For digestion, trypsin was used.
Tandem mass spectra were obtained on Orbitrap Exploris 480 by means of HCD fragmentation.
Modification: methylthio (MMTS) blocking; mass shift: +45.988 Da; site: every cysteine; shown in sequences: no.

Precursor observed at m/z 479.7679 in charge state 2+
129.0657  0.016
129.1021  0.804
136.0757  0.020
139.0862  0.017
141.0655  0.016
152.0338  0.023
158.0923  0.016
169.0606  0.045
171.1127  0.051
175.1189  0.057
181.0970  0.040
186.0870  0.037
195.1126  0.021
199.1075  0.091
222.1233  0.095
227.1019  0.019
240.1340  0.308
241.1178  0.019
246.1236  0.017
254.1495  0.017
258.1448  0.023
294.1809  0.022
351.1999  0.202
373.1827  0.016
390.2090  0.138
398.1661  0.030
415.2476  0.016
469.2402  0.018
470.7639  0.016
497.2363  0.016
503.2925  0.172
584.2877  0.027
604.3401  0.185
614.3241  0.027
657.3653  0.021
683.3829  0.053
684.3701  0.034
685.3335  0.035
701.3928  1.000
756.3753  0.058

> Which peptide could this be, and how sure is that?
EKPTLGGTR (almost certain)

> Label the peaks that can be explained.
175.1189 -> y1, 390.2090 -> y4, 503.2925 -> y5, 604.3401 -> y6, 701.3928 -> y7, 351.1999 -> y7²⁺, 415.2476 -> y8²⁺, 258.1448 -> b2, 158.0923 -> y1-NH3, 373.1827 -> y4-NH3, 684.3701 -> y7-NH3, 240.1340 -> b2-H2O, 241.1178 -> b2-NH3, 470.7639 -> precursor-H2O²⁺, 171.1127 -> internal LG, 181.0970 -> internal PT-H2O, 199.1075 -> internal PT

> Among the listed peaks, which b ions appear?
b2.

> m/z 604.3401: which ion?
Ion: y6. m/z: 604.3401. Corresponds to the last 6 residues (TLGGTR), charge 1+.